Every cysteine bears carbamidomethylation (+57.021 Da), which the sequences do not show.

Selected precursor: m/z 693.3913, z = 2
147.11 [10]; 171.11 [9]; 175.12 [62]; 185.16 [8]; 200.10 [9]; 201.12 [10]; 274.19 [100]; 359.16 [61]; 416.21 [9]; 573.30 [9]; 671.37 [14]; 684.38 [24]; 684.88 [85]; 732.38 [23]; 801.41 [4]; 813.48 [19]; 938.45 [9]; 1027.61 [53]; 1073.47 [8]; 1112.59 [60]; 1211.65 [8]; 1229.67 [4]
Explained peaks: 175.12 y1 +R, 274.19 y2 +V, 813.48 y7, 1027.61 y9 +TI, 1229.67 y11 +SD, 359.16 b3 +RSD, 573.30 b5 +TI, 1112.59 b10, 1211.65 b11 +V, 684.38 p-H2O^2, 684.88 p-NH3^2, 201.12 VT internal
Best candidate: RSDTIPLVTQ(deam)VR
Match probability: 0.85
PTMs: deamidation on Q10
Calculated monoisotopic mass: 1384.7674 Da
Mass error: +0.4 ppm
Share of listed intensity explained: 83%
Bond coverage: 5 of 11
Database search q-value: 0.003
Neutral mass: 1384.768 Da

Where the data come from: The proteins had been digested by trypsin. The peptides were measured on Q Exactive HF.